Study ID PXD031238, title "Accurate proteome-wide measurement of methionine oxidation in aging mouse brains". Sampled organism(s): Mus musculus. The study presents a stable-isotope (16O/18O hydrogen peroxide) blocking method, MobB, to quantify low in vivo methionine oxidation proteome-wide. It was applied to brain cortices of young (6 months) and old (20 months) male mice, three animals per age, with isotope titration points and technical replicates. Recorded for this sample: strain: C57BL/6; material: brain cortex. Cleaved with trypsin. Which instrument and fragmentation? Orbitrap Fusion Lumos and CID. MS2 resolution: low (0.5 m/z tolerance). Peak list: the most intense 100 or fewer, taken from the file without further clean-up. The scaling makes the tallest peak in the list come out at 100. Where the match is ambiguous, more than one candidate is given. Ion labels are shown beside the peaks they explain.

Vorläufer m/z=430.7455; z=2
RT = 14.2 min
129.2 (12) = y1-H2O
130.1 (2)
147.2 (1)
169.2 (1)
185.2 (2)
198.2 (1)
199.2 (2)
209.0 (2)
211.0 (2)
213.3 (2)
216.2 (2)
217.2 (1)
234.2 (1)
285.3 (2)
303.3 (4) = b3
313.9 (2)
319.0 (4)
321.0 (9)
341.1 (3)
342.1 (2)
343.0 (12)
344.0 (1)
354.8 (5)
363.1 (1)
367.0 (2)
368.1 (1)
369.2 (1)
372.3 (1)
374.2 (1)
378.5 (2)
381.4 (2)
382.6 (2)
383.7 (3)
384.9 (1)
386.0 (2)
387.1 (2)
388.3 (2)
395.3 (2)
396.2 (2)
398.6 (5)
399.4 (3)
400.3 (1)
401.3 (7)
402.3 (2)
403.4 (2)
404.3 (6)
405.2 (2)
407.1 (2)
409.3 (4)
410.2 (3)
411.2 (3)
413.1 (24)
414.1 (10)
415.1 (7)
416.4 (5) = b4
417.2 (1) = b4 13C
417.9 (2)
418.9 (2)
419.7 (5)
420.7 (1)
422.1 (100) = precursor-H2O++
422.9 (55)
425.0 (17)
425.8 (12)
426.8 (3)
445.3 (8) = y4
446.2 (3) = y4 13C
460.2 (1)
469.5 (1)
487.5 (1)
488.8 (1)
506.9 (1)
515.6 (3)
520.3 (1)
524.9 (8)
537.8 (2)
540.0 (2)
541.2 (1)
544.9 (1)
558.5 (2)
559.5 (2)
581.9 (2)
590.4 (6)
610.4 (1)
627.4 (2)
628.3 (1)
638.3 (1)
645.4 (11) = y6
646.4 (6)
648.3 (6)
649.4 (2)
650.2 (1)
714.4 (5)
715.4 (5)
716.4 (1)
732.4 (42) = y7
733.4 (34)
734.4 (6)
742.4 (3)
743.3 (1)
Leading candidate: KSSLPNSK [99%]
Elemental formula: C36H65N11O13
Explained intensity: 33%
Measured neutral mass: 859.476 Da
Residues the ladder does not order: P5-K8